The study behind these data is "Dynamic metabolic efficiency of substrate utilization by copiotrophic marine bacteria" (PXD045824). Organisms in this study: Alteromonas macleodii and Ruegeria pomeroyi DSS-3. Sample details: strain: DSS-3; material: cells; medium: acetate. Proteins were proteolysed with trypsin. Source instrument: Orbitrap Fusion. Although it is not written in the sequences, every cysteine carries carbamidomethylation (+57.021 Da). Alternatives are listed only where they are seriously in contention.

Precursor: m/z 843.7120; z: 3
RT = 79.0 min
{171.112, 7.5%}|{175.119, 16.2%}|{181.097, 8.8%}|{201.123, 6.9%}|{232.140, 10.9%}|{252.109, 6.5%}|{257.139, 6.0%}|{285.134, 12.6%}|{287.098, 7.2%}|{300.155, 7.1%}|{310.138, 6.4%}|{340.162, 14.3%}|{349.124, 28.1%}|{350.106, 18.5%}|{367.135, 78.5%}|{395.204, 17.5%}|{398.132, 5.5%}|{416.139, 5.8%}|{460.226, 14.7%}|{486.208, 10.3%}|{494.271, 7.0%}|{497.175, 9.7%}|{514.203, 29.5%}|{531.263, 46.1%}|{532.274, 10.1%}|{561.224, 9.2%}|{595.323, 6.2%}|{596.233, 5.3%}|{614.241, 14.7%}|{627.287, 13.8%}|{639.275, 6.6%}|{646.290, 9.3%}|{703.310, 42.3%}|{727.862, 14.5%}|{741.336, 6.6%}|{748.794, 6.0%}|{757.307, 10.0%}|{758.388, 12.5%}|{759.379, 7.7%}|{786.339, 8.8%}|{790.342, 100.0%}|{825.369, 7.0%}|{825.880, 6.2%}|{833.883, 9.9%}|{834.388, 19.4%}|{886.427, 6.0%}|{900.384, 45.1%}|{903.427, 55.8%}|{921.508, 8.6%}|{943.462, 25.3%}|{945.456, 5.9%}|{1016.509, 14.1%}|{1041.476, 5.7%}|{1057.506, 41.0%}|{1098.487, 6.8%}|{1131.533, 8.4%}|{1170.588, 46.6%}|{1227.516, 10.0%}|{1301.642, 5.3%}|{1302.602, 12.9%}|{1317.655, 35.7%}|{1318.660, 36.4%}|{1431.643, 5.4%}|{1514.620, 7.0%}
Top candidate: TTHPSDFNPTEGNDLLSGDAGNNR [0.99]
Theoretical neutral mass: 2528.1164 Da; Matched intensity: 42%; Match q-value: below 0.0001; Taxon: Ruegeria pomeroyi; Stretches of unproven order: T1-H3, P4-D6, P9-T10, G12-N13, G21-N23
Fragment annotation:
y8: 790.342
y9: 903.427
y5: 531.263
b8: 900.384
y7: 703.310
y1: 175.119
int(PTEGND): 614.241
y4: 460.226
b3: 340.162
y10: 1016.509
y13: 1302.602
b11: 1227.516
b14^2: 757.307
y6: 646.290
b7: 786.339
y11: 1131.533
int(GND): 287.098
b10: 1098.487
b6: 639.275
b14-17^2: 748.794
int(EGND): 416.139
y14: 1431.643
Apparently also in the isolation window: DNHFLNGQYTVYGR [z=2] - y2 232.140, b3 367.135, y3 395.204, y4 494.271, b4 514.203, y5 595.323, b5 627.287, b6 741.336, y8 943.462, y9 1057.506, y10 1170.588, y11 1317.655